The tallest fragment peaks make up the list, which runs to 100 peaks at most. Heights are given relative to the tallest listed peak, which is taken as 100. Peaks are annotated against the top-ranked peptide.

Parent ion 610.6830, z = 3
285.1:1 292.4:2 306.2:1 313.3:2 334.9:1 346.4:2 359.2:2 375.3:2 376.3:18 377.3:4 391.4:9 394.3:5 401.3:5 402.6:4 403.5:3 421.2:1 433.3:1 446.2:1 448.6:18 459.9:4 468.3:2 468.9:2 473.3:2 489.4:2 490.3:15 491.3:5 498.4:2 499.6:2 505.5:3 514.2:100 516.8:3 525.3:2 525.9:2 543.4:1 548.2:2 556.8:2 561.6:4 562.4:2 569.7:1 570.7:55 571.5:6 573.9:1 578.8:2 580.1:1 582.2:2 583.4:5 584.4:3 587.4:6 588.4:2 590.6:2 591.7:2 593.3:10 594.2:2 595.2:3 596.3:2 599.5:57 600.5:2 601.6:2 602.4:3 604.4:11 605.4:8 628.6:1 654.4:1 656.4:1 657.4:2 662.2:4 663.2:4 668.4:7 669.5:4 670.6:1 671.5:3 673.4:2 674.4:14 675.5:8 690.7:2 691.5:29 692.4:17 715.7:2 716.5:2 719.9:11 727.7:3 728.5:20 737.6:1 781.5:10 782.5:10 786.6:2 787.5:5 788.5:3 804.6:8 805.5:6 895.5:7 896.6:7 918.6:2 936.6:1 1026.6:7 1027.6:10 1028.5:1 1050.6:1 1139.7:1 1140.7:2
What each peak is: y1 376.3; y2 490.3; y3 604.4; y4 691.5; y5 804.6; y6²⁺ 468.3; b2 401.3; b3 498.4; b5 668.4; b6 781.5; b6²⁺ 391.4; b7 895.5; b7²⁺ 448.6; b8 1026.6; b8²⁺ 514.2; b9²⁺ 570.7; y3-NH3 587.4; y4-H2O 673.4; y4-NH3 674.4; y5-NH3 787.5; b4-H2O 593.3; y1 M+1 377.3; y2 M+1 491.3; y3-NH3 M+1 588.4; b4-H2O M+1 594.2; y4-NH3 M+1 675.5; y4 M+1 692.4; y5-NH3 M+1 788.5
Best match: [+229.1629]-GNPIGLNMLSNNK[+229.1629] - 99%
Molecular formula: C73[13C]8H138N20[15N]2O23S; Theoretical neutral mass: 1829.0235 Da; Error: +2.0 ppm; Cleavages seen: 10 of 12; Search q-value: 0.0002; Protein match: Sentrin-specific protease 6 (SENP6, Q9GZR1); Protein positions: 103-115; Taxon: Homo sapiens; Observed mass: 1829.027 Da; Stretches of unproven order: G1-N2, I4-G5

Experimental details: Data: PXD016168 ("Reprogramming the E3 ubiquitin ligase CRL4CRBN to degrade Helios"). Sample origin: Homo sapiens. Sample conditions: run type: fraction series; strain: Jurkat; material: cells; health: T-cell acute lymphoblastic leukemia cell line; time: 4 hours; tmt channels: vehicle (DMSO) x3, ALV1 1 µM, ALV2 1 µM; fraction: 15. Peptides were generated by digestion with trypsin. Recorded with CID fragmentation (instrument: Orbitrap Fusion Lumos). The fragment scans are low resolution (about ±0.5 m/z).